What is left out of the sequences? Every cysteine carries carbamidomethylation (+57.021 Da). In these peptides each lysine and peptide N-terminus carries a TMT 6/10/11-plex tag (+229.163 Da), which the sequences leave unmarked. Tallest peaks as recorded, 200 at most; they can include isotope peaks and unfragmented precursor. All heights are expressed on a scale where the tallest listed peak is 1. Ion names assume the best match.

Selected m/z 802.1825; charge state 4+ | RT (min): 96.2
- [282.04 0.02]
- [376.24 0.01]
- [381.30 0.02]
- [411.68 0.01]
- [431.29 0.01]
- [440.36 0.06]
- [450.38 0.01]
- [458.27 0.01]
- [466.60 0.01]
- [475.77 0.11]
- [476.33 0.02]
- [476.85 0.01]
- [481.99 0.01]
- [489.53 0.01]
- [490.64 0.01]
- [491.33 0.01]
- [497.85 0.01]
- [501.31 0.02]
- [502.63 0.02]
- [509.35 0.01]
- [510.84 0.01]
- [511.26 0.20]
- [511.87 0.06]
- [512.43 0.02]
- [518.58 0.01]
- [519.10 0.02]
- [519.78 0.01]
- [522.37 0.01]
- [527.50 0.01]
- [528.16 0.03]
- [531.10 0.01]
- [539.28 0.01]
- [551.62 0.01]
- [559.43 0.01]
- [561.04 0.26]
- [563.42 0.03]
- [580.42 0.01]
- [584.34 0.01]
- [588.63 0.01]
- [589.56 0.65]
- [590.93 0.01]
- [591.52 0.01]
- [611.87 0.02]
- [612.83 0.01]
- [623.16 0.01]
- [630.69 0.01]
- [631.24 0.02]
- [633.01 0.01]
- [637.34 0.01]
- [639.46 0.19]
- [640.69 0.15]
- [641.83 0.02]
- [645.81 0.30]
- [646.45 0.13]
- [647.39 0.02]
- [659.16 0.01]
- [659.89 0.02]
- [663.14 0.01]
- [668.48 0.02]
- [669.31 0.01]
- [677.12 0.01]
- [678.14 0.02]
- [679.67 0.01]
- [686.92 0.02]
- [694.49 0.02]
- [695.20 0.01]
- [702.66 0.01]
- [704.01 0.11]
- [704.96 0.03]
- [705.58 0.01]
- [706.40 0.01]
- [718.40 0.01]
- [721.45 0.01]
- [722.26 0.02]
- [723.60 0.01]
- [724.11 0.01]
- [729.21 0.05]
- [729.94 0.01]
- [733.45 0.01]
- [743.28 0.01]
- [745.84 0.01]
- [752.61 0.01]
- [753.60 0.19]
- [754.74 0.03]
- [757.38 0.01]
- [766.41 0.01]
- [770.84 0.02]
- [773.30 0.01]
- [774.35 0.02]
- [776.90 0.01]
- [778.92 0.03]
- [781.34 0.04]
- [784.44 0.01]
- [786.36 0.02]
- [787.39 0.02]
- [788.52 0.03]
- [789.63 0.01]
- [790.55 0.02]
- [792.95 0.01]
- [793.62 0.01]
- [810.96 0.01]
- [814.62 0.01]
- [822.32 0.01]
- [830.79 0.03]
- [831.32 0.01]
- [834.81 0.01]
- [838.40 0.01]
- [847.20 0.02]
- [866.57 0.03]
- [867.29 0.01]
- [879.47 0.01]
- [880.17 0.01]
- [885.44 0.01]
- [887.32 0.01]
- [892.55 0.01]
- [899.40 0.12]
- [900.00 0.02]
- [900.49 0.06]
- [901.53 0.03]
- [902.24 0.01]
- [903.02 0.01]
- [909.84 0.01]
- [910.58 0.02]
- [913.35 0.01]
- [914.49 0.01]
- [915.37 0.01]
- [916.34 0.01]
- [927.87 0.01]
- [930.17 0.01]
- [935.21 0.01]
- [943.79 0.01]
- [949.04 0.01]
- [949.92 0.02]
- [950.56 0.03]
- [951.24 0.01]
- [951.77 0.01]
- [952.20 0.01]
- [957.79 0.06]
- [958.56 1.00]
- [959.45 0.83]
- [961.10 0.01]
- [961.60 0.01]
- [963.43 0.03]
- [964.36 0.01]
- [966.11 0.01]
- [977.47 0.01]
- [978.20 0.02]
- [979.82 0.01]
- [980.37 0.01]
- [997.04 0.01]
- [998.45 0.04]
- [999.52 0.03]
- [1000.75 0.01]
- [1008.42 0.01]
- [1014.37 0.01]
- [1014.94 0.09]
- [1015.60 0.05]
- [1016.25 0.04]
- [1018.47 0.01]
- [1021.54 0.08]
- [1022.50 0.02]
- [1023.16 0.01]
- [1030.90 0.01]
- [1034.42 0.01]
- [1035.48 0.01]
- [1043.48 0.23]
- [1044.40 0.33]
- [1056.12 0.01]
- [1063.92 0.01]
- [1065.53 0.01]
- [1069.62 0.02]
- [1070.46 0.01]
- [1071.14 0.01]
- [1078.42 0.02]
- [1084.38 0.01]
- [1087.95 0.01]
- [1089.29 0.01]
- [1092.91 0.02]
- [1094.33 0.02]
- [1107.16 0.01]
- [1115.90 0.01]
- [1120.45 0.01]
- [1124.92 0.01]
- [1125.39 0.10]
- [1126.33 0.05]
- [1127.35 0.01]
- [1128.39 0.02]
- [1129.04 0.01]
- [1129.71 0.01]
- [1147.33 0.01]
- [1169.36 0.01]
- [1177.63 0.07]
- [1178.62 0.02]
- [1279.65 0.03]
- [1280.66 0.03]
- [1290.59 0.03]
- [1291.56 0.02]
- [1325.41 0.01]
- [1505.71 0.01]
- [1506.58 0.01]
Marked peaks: [(866.57, "y13^2+"), (958.56, "y15^2+"), (639.46, "y15^3+"), (1014.94, "y16^2+"), (950.56, "b8"), (475.77, "b8^2+"), (1021.54, "b9"), (511.26, "b9^2+"), (561.04, "b10^2+"), (1177.63, "b11"), (589.56, "b11^2+"), (1290.59, "b12"), (645.81, "b12^2+"), (694.49, "b13^2+"), (1043.48, "y17^2+ or y7-17"), (1022.50, "b9 13C"), (1178.62, "b11 13C"), (1291.56, "b12 13C")]
Candidate: GLTTGYGAAVGLPSADNEELSVENVKR
Certainty: firm
Competing matches: n/a
Mods: only the fixed ones
Formula: C133[13C]8H231N35[15N]2O47
Monoisotopic mass: 3204.7032 Da
Precursor mass error: -0.7 ppm
Backbone bonds with an ion: 7 of 26
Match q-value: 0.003
Protein: Photosystem II manganese-stabilizing protein (psbO, A1XYU1)
Position in protein: 193-219
Neutral mass: 3204.701 Da
Order not fixed by the main ion series: G1-A8, A15-R27

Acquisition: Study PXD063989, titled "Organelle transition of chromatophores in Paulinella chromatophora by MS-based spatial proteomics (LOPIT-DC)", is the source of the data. The analysed material came from Paulinella chromatophora. Recorded for this sample: material: cells; channels: 10 differential centrifugation fractions plus whole cell lysate. Proteolytic enzyme: trypsin. Precursors were fragmented using CID; instrument: Orbitrap Fusion Lumos. Fragment tolerance: 0.5 m/z.